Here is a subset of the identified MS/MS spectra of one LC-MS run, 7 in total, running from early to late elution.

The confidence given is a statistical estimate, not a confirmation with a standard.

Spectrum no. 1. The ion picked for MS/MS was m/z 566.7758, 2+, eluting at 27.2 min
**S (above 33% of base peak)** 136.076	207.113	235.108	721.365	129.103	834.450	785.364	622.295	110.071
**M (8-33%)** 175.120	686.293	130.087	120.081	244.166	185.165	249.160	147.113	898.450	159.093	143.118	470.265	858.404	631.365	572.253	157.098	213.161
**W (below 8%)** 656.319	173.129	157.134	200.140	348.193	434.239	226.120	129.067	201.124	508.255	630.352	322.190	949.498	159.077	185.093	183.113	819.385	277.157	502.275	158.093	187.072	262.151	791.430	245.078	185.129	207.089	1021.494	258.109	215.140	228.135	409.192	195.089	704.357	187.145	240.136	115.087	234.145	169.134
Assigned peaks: {"Imm-Y": 136.076, "a2": 207.113, "b2": 235.108, "y6-CH4SO": 721.365, "y7-CH4SO": 834.450, "y6": 785.364, "y5-CH4SO": 622.295, "y1": 175.120, "y5": 686.293, "y7": 898.450, "y4": 572.253, "b3": 348.193, "y4-CH4SO": 508.255, "y1-NH3": 158.093, "y2": 262.151, "y3": 409.192}
Best match: AYIVNYM(ox)SR, 99%
Modifications: oxidation on M7 | Cleavages seen: 7 of 8

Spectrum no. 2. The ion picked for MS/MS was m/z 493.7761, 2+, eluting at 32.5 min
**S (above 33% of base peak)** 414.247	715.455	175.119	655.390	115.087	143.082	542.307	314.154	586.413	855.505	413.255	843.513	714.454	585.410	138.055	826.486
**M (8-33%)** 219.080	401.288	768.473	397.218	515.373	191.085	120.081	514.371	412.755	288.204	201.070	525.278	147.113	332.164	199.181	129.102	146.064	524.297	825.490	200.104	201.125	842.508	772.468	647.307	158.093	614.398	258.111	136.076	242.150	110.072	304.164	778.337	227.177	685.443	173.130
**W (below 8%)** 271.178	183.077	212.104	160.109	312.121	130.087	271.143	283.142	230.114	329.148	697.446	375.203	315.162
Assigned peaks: {"y4": 414.247, "y1": 175.119, "y6": 655.390, "y5": 542.307, "b3-H2O": 314.154, "y8": 855.505, "b2": 219.080, "y7": 768.473, "y4-NH3": 397.218, "a2": 191.085, "b2-H2O": 201.070, "y5-NH3": 525.278, "b3": 332.164, "y1-NH3": 158.093}
Best match: MSLLQPAAR, 99%
Modifications: none | Cleavages seen: 6 of 8
Likely co-fragmented peptide: AAQEALLLR/2 at m/z 492.80, with b2 143.082, b3 271.143, y2 288.204, y3 401.288, y4 514.371, y5 585.410, y6 714.454, y7 842.508

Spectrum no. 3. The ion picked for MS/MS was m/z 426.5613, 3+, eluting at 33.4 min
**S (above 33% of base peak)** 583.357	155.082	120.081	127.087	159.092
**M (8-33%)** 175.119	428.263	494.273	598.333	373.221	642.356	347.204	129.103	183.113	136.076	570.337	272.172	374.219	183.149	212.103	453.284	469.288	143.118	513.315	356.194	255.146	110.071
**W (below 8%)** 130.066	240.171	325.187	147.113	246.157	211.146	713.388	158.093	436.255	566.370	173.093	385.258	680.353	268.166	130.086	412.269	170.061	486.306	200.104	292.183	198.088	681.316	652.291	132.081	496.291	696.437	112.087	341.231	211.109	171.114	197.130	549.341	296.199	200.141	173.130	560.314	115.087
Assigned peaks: {"Imm-F": 120.081, "b2-NH3++": 127.087, "Imm-W": 159.092, "y1": 175.119, "y4": 494.273, "b6": 598.333, "y3": 347.204, "a6": 570.337, "b5": 469.288, "y2": 246.157, "y1-NH3": 158.093, "y5": 680.353, "b4": 412.269, "internal-AAG": 200.104, "Imm-R-NH3": 112.087, "b3": 341.231}
Best match: RLAAGEWFTAR, 99%
Modifications: none | Cleavages seen: 8 of 10

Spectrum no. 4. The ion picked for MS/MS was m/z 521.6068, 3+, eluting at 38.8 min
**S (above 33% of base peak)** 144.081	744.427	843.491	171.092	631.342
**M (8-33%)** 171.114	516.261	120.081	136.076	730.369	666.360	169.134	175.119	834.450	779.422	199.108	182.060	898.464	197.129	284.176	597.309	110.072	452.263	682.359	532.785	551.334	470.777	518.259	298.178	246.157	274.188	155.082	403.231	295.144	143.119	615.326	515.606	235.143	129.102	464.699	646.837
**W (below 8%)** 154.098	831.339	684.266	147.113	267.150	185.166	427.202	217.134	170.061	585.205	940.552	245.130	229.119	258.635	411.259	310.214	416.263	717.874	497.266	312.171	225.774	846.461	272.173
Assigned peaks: {"Imm-F": 120.081, "y1": 175.119, "y10++": 597.309, "y12++": 682.359, "y9++": 532.785, "parent-H2O+++": 515.606, "y11++": 646.837, "y13++": 717.874, "y8++": 497.266, "y7": 846.461, "y2": 272.173}
Best match: QAAVEAFFAAERPR, 90%
Modifications: none | Cleavages seen: 9 of 13

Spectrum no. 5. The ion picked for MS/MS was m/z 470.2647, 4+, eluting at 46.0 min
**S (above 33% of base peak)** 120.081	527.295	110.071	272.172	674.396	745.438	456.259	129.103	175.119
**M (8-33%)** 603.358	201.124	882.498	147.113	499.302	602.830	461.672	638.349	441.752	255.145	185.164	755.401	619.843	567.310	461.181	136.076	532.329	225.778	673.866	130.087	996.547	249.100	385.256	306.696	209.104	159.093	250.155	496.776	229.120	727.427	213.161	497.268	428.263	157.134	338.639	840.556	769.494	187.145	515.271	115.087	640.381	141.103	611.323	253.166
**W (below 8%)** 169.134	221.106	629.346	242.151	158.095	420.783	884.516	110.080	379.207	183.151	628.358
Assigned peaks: {"Imm-F": 120.081, "b5": 527.295, "Imm-H": 110.071, "y2": 272.172, "y6": 674.396, "y7": 745.438, "b4": 456.259, "y1": 175.119, "y5": 603.358, "internal-LD-CO": 201.124, "y8": 882.498, "a5": 499.302, "b11++": 602.830, "b12++": 638.349, "y8++": 441.752, "y2-NH3": 255.145, "b7": 755.401, "y11++": 619.843, "b10++": 567.310, "y4": 532.329, "b13++": 673.866, "b9": 996.547, "y3": 385.256, "internal-HA": 209.104, "internal-LD": 229.120, "y9-NH3++": 497.268, "a4": 428.263, "b6": 640.381, "y11-NH3++": 611.323, "b2-NH3": 253.166, "b12-H2O++": 629.346, "internal-LQ": 242.151, "y1-NH3": 158.095, "internal-LQH": 379.207}
Best match: LRGEALDLQHAAAFLPR, 99%
Modifications: none | Cleavages seen: 12 of 16

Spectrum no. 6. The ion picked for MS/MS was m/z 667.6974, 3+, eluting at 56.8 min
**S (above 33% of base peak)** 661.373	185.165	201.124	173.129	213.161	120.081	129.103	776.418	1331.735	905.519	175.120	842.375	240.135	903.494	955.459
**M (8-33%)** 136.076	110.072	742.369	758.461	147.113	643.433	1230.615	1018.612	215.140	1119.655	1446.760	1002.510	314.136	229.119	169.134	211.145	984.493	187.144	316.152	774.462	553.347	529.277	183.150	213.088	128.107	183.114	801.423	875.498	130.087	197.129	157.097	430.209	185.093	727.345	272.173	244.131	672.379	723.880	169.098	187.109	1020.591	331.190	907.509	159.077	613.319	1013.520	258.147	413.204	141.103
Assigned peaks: {"a2": 185.165, "b2": 213.161, "y1-H2O": 129.103, "y8": 776.418, "y1": 147.113, "y1-NH3": 130.087, "b6": 613.319, "b10": 1013.520}
Best match: LVSPSEVSVDLVDGGSTIVK, 90%
Modifications: none | Cleavages seen: 5 of 19
Likely co-fragmented peptide: RPASFLEGGSVEIPEFLR/3 at m/z 668.69, with y1 175.120, y5 661.373, y7 903.494, b10 1002.510, b12 1230.615

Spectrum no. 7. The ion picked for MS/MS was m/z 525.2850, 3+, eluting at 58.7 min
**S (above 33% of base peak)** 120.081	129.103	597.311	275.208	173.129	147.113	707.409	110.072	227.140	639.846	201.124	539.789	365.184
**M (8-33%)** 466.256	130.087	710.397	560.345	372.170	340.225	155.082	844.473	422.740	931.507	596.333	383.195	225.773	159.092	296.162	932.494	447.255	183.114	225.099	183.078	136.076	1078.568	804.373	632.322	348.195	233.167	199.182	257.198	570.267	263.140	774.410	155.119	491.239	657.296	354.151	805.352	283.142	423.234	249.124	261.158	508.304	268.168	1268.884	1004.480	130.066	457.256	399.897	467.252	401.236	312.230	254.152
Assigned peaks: {"Imm-F": 120.081, "y1-H2O": 129.103, "y2": 275.208, "internal-LS-CO": 173.129, "y1": 147.113, "y6": 707.409, "Imm-H": 110.072, "y11++": 639.846, "internal-LS": 201.124, "y9++": 539.789, "b4-H2O": 365.184, "y8++": 466.256, "y1-NH3": 130.087, "y5": 560.345, "internal-FSH": 372.170, "a2": 155.082, "y7": 844.473, "y7++": 422.740, "y8": 931.507, "y10++": 596.333, "b4": 383.195, "b3": 296.162, "y4": 447.255, "internal-LS-H2O": 183.114, "internal-SH": 225.099, "b2": 183.078, "y9": 1078.568, "internal-SLF": 348.195, "y2-H2O": 257.198, "a3": 268.168, "y8-H2O++": 457.256}
Best match: (pyro)-QALSLFSHFLGDKK, 99%
Modifications: cyclisation to pyroglutamate on the N-terminus | Cleavages seen: 11 of 13

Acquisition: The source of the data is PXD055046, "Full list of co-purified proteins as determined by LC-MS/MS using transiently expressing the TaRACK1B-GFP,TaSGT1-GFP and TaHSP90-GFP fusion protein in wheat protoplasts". Organism(s): Triticum aestivum. Sample conditions: material: protoplasts; genotype: transient expression of TaSGT1-GFP; treatment: bait TaSGT1-GFP; time: 16 h after transfection; extract: immunoprecipitation eluate. For digestion, trypsin was used. Ions fragmented via HCD.